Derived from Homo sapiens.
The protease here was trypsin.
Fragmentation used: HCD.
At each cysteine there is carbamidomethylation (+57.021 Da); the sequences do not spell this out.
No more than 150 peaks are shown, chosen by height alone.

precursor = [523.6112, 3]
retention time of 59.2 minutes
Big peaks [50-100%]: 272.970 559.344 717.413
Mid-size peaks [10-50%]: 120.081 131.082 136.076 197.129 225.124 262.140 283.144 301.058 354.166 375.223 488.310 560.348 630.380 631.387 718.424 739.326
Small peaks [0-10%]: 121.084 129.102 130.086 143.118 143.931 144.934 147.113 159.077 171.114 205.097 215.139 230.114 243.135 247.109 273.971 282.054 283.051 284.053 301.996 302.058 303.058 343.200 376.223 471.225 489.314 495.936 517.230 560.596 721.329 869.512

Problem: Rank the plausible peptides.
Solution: ELEYFGLSAAILDK
Confidence: firm

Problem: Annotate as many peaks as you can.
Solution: {"147.11": "y1", "262.14": "y2", "375.22": "y3", "488.31": "y4", "559.34": "y5", "630.38": "y6", "717.41": "y7", "243.14": "b2", "739.33": "b6", "129.10": "y1-H2O", "130.09": "y1-NH3", "869.51": "y9-H2O", "225.12": "b2-H2O", "354.17": "b3-H2O", "517.23": "b4-H2O", "215.14": "a2", "131.08": "internal-SA-CO", "143.12": "internal-GL-CO", "159.08": "internal-SA", "171.11": "internal-GL", "205.10": "internal-FG", "230.11": "internal-SAA", "343.20": "internal-LSAA", "120.08": "Imm-F", "136.08": "Imm-Y", "121.08": "Imm-F isotope", "376.22": "y3 isotope", "489.31": "y4 isotope", "560.35": "y5 isotope", "631.39": "y6 isotope"}

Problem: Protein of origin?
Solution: General transcription factor 3C polypeptide 3 (GTF3C3, Q9Y5Q9), residues 667 to 680.

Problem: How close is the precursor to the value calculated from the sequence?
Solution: Compared with the calculated m/z (523.6117), the error amounts to -1.0 ppm.

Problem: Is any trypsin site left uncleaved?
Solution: Zero missed sites.

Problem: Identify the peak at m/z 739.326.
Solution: m/z 739.326, ion b6, the first 6 residues (ELEYFG), charge 1+.